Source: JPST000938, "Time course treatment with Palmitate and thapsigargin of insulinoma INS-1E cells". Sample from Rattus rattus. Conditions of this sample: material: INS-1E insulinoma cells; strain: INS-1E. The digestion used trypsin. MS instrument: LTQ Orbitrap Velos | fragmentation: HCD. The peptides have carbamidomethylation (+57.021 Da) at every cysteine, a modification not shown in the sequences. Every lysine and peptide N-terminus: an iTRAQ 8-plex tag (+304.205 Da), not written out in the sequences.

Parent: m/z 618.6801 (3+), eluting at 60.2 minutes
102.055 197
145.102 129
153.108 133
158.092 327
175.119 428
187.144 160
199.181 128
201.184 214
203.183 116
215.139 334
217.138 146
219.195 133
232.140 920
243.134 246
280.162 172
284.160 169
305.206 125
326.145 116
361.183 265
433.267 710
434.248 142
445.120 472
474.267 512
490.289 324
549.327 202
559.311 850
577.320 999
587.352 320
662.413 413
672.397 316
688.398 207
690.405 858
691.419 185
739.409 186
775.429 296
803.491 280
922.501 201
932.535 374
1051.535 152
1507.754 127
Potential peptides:
1) QGSLIEFSTILEGR, probability 0.99
Calculated monoisotopic mass: 1853.0201 Da
Matched intensity: 80%
Bonds covered: 13 of 13
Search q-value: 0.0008
Source protein: Wolframin ER transmembrane glycoprotein (Wfs1, E9PT53)
Neutral mass: 1853.018 Da
Residues the ladder does not order: none
Fragment ions: 175.119: y1, 232.140: y2, 361.183: y3, 474.267: y4, 587.352: y5, 688.398: y6, 775.429: y7, 922.501: y8, 1051.535: y9, 433.267: b1, 490.289: b2, 577.320: b3, 690.405: b4, 803.491: b5, 932.535: b6, 158.092: y1-NH3, 559.311: b3-H2O, 672.397: b4-H2O, 549.327: a3, 662.413: a4, 187.144: internal TI-CO, 215.139: internal TI, 243.134: internal IE, 102.055: imm(E), 691.419: b4+i